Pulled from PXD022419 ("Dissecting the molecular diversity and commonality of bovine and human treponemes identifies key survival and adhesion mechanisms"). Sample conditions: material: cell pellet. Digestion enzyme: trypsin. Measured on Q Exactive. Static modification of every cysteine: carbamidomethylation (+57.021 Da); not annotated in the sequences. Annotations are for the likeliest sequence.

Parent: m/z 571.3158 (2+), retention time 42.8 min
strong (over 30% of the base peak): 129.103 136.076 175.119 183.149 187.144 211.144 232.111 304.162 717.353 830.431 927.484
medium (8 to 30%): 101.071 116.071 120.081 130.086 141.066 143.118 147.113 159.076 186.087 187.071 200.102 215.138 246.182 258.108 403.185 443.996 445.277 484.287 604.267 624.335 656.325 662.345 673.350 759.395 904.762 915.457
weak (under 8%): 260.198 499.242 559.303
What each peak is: y1 +R (175.119); y2 +E (304.162); y5 +QGD (604.267); y6 +I (717.353); y7 +I (830.431); y8 +P (927.484); b2 +TI (215.138); a2 (187.144); int IP-CO (183.149); int QG (186.087); int IP (211.144); int PIIQGD (624.335); Imm-Q (101.071)
Best match: TIPIIQGDER (99%)
Molecular formula: C49H84N14O17 | Error: +2.8 ppm | Bonds covered: 6 of 9 | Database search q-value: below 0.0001 | Measured neutral mass: 1140.617 Da